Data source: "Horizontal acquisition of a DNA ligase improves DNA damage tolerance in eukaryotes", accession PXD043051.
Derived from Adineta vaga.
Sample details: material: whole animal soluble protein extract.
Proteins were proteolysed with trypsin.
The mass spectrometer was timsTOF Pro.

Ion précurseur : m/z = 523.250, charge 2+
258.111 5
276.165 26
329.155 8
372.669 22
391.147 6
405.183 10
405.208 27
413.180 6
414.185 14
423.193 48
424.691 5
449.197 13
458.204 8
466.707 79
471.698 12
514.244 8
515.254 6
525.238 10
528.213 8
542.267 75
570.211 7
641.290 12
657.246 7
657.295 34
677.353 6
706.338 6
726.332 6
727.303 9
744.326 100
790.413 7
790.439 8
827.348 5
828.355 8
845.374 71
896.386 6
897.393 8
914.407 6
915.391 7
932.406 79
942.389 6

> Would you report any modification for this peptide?
No, none.

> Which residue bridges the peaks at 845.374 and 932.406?
Taking the difference yields 87.032, in agreement with serine (S), residue mass 87.032.

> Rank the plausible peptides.
* LSTSDHETR | 99%

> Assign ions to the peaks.
276.165 y2, 329.155 y5²⁺, 372.669 y6²⁺, 391.147 internal STSD, 405.208 y3, 414.185 y7-H2O²⁺, 423.193 y7²⁺, 466.707 y8²⁺, 514.244 precursor-H2O²⁺, 525.238 y4-NH3, 542.267 y4, 641.290 b6, 657.295 y5, 727.303 y6-NH3, 744.326 y6, 828.355 y7-NH3, 845.374 y7, 932.406 y8